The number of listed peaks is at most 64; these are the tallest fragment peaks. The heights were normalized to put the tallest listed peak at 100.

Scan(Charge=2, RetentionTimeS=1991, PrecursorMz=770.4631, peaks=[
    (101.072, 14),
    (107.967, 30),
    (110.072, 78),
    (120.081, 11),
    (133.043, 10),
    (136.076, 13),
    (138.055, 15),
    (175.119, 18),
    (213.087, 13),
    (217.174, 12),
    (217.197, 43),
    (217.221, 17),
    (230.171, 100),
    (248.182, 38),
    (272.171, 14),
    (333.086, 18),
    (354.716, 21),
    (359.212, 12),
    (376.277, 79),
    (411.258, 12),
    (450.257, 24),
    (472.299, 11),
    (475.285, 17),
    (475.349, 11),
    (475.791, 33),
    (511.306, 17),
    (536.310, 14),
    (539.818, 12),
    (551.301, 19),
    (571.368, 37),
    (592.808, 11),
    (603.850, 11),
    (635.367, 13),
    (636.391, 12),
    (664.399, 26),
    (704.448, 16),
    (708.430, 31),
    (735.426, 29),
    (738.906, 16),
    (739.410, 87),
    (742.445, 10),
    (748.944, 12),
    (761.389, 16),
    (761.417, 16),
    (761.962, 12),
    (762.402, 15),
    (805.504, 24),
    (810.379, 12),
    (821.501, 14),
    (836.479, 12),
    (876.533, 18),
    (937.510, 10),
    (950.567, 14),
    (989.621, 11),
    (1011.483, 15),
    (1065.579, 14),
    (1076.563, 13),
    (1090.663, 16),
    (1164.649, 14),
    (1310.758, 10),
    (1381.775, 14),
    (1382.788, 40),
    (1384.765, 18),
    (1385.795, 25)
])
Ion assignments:
- 376.277: y(1)
- 475.349: y(2)
- 704.448: y(4)
- 805.504: y(5)
- 876.533: y(6)
- 989.621: y(7)
- 1090.663: y(8)
- 450.257: b(2)
- 551.301: b(3)
- 664.399: b(4)
- 735.426: b(5)
- 836.479: b(6)
- 937.510: b(7)
- 1065.579: b(8)
- 1164.649: b(9)
- 636.391: a(4)
- 761.962: precursor-NH3²⁺
- 101.072: immonium Q
- 136.076: immonium Y
- 230.171: cleaved tag
Proposed peptide: [TMT6plex]-GYTLATTQVK[TMT6plex]
Estimated confidence: almost certain
Modified residues: a TMT 6/10/11-plex tag on the N-terminus and a TMT 6/10/11-plex tag on K10; Molecular formula: C64[13C]8H120N14[15N]2O20; Monoisotopic mass: 1538.9074 Da; Precursor mass error: +2.8 ppm; Intensity explained: 34%; Cleavages seen: 8 of 9; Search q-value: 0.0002; Measured neutral mass: 1538.912 Da; Residues whose order the peaks leave open: G1-Y2

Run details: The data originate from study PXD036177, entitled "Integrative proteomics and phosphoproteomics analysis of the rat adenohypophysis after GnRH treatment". Origin (species): Rattus norvegicus. Conditions of this sample: material: adenohypophysis; multiplexed conditions: negative control and GnRH (gonadorelin) treated. Protein digestion was performed with trypsin. MS/MS on Q Exactive HF, fragmentation by HCD.